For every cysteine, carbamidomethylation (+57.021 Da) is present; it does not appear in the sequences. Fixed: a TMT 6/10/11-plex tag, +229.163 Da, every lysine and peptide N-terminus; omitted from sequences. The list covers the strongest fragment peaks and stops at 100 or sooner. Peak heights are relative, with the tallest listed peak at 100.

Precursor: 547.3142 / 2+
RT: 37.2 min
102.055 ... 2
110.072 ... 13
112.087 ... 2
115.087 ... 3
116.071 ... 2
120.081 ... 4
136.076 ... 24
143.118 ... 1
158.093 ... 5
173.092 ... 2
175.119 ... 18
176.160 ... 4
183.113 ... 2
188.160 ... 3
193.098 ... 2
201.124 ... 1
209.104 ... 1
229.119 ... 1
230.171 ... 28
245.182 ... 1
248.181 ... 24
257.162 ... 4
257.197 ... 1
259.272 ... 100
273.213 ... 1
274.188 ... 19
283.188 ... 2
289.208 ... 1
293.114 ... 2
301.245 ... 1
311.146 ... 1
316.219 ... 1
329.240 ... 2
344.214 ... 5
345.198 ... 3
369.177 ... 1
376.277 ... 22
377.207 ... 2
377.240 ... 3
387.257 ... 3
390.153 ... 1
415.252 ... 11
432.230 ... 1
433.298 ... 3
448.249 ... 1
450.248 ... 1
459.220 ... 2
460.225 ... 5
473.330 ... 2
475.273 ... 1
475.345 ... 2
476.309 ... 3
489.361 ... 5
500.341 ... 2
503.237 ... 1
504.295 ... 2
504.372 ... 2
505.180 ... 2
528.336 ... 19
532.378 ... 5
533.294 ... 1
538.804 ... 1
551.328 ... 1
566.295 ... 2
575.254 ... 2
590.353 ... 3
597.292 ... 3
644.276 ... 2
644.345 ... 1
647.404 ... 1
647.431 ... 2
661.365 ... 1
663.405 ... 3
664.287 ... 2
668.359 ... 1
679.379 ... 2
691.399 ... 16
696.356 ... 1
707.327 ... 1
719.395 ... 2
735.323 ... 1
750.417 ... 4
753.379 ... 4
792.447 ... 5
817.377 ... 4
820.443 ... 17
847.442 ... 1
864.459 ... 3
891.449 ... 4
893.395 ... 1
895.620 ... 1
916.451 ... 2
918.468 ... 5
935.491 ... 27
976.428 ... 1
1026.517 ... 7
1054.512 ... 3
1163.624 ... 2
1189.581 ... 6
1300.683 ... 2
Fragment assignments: 175.119 (y1), 274.188 (y2), 566.295 (y4), 679.379 (y5), 750.417 (y6), 344.214 (b1), 415.252 (b2), 528.336 (b3), 691.399 (b4), 820.443 (b5), 158.093 (y1-NH3), 257.162 (y2-NH3), 661.365 (y5-H2O), 316.219 (a1), 387.257 (a2), 500.341 (a3), 663.405 (a4), 792.447 (a5), 538.804 (precursor-NH3++), 102.055 (imm(E)), 112.087 (imm(R-NH3)), 136.076 (imm(Y)), 230.171 (intact tag)
Candidate: NALYEVR (99%)
Elemental formula: C46[13C]4H81N12[15N]O14; Calculated mass: 1092.6130 Da; Precursor error: +0.7 ppm; Share of listed intensity explained: 36%; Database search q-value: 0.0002; Source protein: Signal transduction histidine-protein kinase/phosphatase DegS (degS, P13799); Observed mass: 1092.614 Da; Residues the ladder does not order: none

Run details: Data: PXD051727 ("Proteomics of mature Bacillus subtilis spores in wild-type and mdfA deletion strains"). The sample comes from Bacillus subtilis PY79. Recorded for this sample: strain: PY79; material: mature spores; extract: high pH reversed-phase peptide fraction; fraction: 2. Proteins were digested with trypsin. The instrument used was Orbitrap Fusion.